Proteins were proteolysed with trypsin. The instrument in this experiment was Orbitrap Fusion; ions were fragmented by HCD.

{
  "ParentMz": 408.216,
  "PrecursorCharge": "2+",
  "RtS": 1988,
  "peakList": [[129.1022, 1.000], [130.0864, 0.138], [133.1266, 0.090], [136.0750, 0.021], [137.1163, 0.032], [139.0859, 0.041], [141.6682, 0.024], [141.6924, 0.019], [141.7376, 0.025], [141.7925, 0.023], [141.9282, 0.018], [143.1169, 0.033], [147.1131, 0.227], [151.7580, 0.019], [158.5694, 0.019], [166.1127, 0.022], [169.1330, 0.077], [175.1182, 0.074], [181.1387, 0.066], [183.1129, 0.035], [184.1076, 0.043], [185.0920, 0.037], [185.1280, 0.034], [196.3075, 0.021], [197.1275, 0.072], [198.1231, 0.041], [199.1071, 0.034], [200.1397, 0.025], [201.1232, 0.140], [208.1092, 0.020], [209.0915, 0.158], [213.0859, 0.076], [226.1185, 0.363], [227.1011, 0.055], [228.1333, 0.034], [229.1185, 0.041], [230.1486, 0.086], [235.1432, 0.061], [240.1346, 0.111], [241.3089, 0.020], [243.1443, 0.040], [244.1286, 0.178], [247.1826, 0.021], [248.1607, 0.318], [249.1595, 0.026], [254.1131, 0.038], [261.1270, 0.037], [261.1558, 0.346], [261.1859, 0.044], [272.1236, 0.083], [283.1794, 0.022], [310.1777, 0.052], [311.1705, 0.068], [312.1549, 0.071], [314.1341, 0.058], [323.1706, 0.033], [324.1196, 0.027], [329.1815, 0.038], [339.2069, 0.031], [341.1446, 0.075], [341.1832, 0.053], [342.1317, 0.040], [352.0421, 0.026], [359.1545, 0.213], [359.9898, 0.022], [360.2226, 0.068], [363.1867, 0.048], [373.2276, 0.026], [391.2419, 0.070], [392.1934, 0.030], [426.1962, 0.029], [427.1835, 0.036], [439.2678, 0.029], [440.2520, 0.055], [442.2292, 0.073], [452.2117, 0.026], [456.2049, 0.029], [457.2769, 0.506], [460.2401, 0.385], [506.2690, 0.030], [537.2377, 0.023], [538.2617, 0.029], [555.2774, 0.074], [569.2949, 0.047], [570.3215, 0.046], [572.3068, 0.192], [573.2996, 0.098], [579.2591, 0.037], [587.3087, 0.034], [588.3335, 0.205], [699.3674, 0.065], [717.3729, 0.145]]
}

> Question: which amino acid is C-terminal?
Lysine (K)

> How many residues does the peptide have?
The peptide is 7 residues long.

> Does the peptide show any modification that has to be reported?
Negative.

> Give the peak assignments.
147.1131 (y1); 261.1558 (y2); 360.2226 (y3); 457.2769 (y4); 572.3068 (y5); 244.1286 (b2); 359.1545 (b3); 456.2049 (b4); 555.2774 (b5); 129.1022 (y1-H2O); 130.0864 (y1-NH3); 243.1443 (y2-H2O); 439.2678 (y4-H2O); 440.2520 (y4-NH3); 226.1185 (b2-H2O); 227.1011 (b2-NH3); 341.1446 (b3-H2O); 342.1317 (b3-NH3); 311.1705 (internal PVN); 312.1549 (internal DPV); 341.1832 (internal KDP); 426.1962 (internal DPVN)

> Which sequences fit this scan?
{"DKDPVNK": 0.99}

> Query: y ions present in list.
y1, y2, y3, y4 and y5.

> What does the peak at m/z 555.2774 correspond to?
Identity of m/z 555.2774: b5 - the first 5 residues (DKDPV), charge 1+.

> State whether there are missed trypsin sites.
The chain stayed uncut after K2, which makes 1.